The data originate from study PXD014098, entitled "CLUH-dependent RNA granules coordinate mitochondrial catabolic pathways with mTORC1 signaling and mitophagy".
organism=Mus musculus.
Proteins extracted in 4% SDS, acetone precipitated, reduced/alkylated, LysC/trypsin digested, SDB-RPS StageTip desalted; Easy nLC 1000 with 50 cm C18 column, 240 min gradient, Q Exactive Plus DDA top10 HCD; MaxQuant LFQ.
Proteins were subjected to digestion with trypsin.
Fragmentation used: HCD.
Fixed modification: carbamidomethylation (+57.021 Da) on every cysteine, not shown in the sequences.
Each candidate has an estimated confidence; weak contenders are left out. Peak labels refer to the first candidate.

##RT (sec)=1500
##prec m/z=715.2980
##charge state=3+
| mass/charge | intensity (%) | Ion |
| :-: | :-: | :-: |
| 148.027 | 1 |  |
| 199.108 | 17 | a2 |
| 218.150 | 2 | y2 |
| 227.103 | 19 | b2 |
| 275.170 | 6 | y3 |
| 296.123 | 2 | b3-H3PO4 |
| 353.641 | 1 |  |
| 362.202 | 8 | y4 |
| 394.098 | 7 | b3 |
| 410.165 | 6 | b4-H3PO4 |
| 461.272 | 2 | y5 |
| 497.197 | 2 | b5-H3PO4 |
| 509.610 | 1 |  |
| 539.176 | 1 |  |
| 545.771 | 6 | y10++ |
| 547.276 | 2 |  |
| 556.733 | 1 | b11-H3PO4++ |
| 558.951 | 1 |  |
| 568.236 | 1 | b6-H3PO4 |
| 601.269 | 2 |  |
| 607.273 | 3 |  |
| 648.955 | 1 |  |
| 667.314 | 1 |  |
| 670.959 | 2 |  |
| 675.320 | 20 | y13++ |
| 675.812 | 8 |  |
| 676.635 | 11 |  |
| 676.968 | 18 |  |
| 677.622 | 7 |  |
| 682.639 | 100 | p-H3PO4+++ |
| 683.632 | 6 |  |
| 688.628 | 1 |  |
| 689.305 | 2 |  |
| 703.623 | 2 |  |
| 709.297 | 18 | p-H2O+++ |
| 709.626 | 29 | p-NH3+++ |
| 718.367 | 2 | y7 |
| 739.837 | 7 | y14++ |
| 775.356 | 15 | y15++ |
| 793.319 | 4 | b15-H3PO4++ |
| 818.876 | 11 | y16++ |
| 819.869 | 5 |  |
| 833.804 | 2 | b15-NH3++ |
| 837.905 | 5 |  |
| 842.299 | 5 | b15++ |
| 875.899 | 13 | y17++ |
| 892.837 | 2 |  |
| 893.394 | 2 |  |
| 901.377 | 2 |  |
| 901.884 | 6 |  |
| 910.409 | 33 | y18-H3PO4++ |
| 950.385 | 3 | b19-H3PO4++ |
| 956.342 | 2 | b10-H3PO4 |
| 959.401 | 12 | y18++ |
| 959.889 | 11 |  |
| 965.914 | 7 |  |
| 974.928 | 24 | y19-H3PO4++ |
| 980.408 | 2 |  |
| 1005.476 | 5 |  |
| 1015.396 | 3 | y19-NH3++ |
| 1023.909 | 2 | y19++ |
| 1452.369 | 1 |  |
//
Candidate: PES(+79.97)NSAEGSDRSEEQVSGAK
How sure: 0.98
PTMs: phosphorylation on S3
Share of listed intensity explained: 76%
Bonds covered: 13 of 19
Neutral mass: 2142.872 Da